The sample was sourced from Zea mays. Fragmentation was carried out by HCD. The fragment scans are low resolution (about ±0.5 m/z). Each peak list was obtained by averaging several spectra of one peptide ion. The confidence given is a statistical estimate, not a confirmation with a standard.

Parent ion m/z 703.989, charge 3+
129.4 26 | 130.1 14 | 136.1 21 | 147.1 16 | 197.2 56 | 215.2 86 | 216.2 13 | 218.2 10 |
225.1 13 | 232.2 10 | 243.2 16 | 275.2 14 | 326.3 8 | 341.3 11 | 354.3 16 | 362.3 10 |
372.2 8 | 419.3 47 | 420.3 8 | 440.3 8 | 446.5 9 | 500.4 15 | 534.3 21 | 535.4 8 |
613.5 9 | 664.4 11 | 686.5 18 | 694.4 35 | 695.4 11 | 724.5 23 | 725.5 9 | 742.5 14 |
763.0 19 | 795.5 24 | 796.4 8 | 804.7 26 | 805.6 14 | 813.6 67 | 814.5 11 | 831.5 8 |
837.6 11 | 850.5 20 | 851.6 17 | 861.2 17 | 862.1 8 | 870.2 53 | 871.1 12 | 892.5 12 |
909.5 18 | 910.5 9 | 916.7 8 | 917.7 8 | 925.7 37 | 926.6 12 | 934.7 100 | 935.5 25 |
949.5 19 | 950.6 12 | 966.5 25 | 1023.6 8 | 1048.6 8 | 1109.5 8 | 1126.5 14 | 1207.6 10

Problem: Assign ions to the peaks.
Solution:
147.1: y(1) +K
218.2: y(2) +A
275.2: y(3) +G
362.3: y(4) +S
419.3: y(5) +G
534.3: y(6) +D
694.4: y(7) +C[+57.0215]
795.5: y(8) +T
909.5: y(9) +N
1126.5: y(11) +GC[+57.0215]
763.0: y(14)++ +RLE
813.6: y(15)++ +T
870.2: y(16)++ +I
934.7: y(17)++ +E
243.2: b(2) +EI
372.2: b(3) +E
742.5: b(6) +ITR
130.1: y(1)-NH3
1109.5: y(11)-NH3
925.7: y(17)-H2O++
225.1: b(2)-H2O
354.3: b(3)-H2O
724.5: b(6)-H2O
966.5: b(8)-H2O
1023.6: b(9)-H2O
215.2: a(2)
837.6: b(7)-H2O or b(14)-H2O++
420.3: y(5) isotope
695.4: y(7) isotope
796.4: y(8) isotope
910.5: y(9) isotope

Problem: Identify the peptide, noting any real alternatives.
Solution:
* EIEITRLEGC[+57.0215]NTC[+57.0215]DGSGAK, probability 99%

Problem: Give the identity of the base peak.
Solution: The m/z 934.7 peak is y(17)++, meaning the last 17 residues (EITRLEGCNTCDGSGAK), charge 2+.

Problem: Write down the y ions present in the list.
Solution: y1, y2, y3, y4, y5, y6, y7, y8, y9, y11, y14, y15, y16 and y17.

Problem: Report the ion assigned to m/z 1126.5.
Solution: The peak at m/z 1126.5 is y(11): the last 11 residues (GCNTCDGSGAK), charge 1+.

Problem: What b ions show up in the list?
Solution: b2, b3 and b6.